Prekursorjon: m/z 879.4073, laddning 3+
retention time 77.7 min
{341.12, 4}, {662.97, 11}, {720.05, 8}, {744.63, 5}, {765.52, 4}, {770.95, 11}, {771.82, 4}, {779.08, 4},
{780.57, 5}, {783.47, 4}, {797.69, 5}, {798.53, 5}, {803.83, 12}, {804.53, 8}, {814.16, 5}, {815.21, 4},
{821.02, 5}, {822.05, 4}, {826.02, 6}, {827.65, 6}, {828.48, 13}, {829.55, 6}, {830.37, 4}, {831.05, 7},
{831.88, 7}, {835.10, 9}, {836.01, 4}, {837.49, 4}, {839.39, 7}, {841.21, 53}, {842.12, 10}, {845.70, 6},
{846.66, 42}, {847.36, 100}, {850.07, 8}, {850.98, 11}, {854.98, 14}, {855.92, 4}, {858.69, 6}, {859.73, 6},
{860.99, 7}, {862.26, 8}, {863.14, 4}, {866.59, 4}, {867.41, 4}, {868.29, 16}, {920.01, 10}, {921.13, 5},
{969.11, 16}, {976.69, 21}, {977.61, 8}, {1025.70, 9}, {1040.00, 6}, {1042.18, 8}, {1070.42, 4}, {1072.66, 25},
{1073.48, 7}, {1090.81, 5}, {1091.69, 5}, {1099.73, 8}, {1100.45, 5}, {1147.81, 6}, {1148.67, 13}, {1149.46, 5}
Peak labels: 846.66 (prec-H3PO4+++), 976.69 (y17-H3PO4++), 969.11 (y16++), 770.95 (y20-H3PO4+++), 662.97 (y11++), 920.01 (y16-H3PO4++), 1025.70 (y17++), 720.05 (y12++), 1042.18 (y18-H3PO4++), 845.70 (b15-H3PO4++), 1100.45 (b10-H3PO4+), 867.41 (b7+), 341.12 (y3+)
Candidates:
1. LDLNMLS[+79.9663]DSENPQHLELHEPPK (70%)
2. LDLNMLSDS[+79.9663]ENPQHLELHEPPK (30%)
These differ only in where the modification sits.
Protein: Protein piccolo (Pclo, Q9QYX7)
Taxon: Mus musculus

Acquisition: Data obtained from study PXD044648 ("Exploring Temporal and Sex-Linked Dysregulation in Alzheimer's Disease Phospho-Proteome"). The sample analysed here came from Mus musculus. Sample details: material: hippocampus; time: 9 months of age; extract: TiO2-enriched phosphopeptides. For digestion, trypsin was used. Spectra from LTQ Orbitrap Elite, fragmentation method CID. The fragment scans are low resolution (about ±0.5 m/z).